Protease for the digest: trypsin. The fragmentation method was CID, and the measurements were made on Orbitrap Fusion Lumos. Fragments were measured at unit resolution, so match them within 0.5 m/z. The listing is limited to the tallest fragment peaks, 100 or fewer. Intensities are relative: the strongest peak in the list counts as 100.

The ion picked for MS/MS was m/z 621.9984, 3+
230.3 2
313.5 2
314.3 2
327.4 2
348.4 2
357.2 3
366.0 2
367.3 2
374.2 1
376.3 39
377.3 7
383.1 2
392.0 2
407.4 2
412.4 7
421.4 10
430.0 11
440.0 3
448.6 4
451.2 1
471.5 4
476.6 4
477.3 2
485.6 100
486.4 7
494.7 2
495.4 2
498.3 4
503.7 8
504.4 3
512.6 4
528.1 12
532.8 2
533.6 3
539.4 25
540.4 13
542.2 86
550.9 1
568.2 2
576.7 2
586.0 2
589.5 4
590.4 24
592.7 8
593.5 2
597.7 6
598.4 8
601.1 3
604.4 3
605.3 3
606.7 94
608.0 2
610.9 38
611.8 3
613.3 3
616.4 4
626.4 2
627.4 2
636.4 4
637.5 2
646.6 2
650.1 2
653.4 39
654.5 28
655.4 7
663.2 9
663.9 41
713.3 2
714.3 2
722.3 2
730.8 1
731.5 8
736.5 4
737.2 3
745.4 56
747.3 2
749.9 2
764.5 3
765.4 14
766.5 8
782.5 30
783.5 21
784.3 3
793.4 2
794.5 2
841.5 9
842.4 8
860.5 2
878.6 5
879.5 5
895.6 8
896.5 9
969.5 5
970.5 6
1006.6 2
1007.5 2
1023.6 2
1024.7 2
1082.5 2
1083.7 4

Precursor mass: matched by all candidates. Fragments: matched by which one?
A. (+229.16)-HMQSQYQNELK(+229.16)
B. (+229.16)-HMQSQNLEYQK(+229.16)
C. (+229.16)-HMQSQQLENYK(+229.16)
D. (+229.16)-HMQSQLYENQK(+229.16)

Answer: C

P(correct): 99%
Ions assigned: [(367.3, "b1"), (376.3, "y1"), (377.3, "y1 13C"), (421.4, "b5++"), (485.6, "b6++"), (498.3, "b2"), (539.4, "y2"), (542.2, "b7++"), (598.4, "a3"), (606.7, "b8++"), (610.9, "y8-H2O++"), (626.4, "b3"), (636.4, "y3-NH3"), (653.4, "y3"), (663.2, "b9++"), (713.3, "b4"), (764.5, "y4-H2O"), (765.4, "y4-NH3"), (766.5, "y4-NH3 13C"), (782.5, "y4"), (841.5, "b5"), (895.6, "y5"), (969.5, "b6"), (1023.6, "y6")]